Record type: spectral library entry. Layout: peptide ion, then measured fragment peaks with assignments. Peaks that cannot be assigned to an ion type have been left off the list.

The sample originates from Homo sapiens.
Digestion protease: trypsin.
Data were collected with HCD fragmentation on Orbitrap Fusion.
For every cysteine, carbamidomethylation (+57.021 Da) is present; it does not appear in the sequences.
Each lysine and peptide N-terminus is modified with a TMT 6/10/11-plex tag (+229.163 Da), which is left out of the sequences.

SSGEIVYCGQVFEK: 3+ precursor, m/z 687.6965
- Ion at 120.081, int. 0.106 = Imm-F
- Ion at 133.043, int. 0.143 = Imm-C(cam)
- Ion at 136.076, int. 0.316 = Imm-Y
- Ion at 186.087, int. 0.070 = int(GQ)
- Ion at 218.059, int. 0.050 = int(CG)
- Ion at 230.170, int. 0.158 = tag ion
- Ion at 324.101, int. 0.122 = int(YC)
- Ion at 346.118, int. 0.174 = int(CGQ)
- Ion at 376.276, int. 0.387 = y1
- Ion at 487.308, int. 0.042 = y2-H2O
- Ion at 505.319, int. 0.351 = y2
- Ion at 509.182, int. 0.061 = int(YCGQ)
- Ion at 590.299, int. 0.382 = b4
- Ion at 652.387, int. 0.954 = y3
- Ion at 675.388, int. 0.068 = a5
- Ion at 703.383, int. 0.729 = b5
- Ion at 751.456, int. 0.342 = y4
- Ion at 774.457, int. 0.065 = a6
- Ion at 802.452, int. 1.000 = b6
- Ion at 879.512, int. 0.042 = y5
- Ion at 919.512, int. 0.053 = y6-NH3
- Ion at 936.536, int. 0.187 = y6
- Ion at 965.515, int. 0.406 = b7
- Ion at 1096.567, int. 0.073 = y7
- Ion at 1125.547, int. 0.060 = b8
- Ion at 1182.566, int. 0.049 = b9
- Ion at 1259.630, int. 0.049 = y8
- Ion at 1310.626, int. 0.050 = b10
How sure: 0.99

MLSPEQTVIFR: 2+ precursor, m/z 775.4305
- Ion at 120.080, int. 0.156 = Imm-F
- Ion at 175.119, int. 0.366 = y1
- Ion at 230.170, int. 1.000 = tag ion
- Ion at 305.160, int. 0.130 = y2-NH3
- Ion at 333.216, int. 0.253 = a1
- Ion at 361.210, int. 0.632 = b1
- Ion at 474.296, int. 0.431 = b2
- Ion at 561.326, int. 0.434 = b3
- Ion at 766.925, int. 0.146 = prec-NH3^2+
- Ion at 787.421, int. 0.246 = b5
- Ion at 915.484, int. 0.129 = b6
- Ion at 989.543, int. 0.658 = y8
- Ion at 1016.532, int. 0.230 = b7
- Ion at 1076.574, int. 0.548 = y9
- Ion at 1115.598, int. 0.220 = b8
- Ion at 1189.657, int. 0.549 = y10
- Ion at 1228.674, int. 0.181 = b9
How sure: 0.99

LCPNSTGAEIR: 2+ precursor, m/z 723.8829
- Ion at 158.092, int. 0.092 = y1-NH3
- Ion at 175.119, int. 0.536 = y1
- Ion at 230.170, int. 0.784 = tag ion
- Ion at 271.177, int. 0.142 = y2-NH3
- Ion at 288.203, int. 1.000 = y2
- Ion at 315.259, int. 0.360 = a1
- Ion at 343.254, int. 0.649 = b1
- Ion at 475.290, int. 0.269 = a2
- Ion at 503.285, int. 0.723 = b2
- Ion at 545.305, int. 0.077 = y5
- Ion at 646.354, int. 0.079 = y6
- Ion at 714.384, int. 0.149 = b4
- Ion at 714.884, int. 0.161 = prec-H2O^2+
- Ion at 715.376, int. 0.406 = prec-NH3^2+
- Ion at 733.384, int. 0.104 = y7
- Ion at 801.415, int. 0.135 = b5
- Ion at 847.431, int. 0.069 = y8
- Ion at 902.465, int. 0.134 = b6
- Ion at 927.460, int. 0.067 = y9-NH3
- Ion at 944.480, int. 0.998 = y9
- Ion at 959.482, int. 0.160 = b7
- Ion at 1002.526, int. 0.070 = a8
- Ion at 1030.520, int. 0.266 = b8
- Ion at 1087.493, int. 0.071 = y10-NH3
- Ion at 1104.511, int. 0.836 = y10
- Ion at 1131.564, int. 0.136 = a9
- Ion at 1159.562, int. 0.885 = b9
How sure: 0.99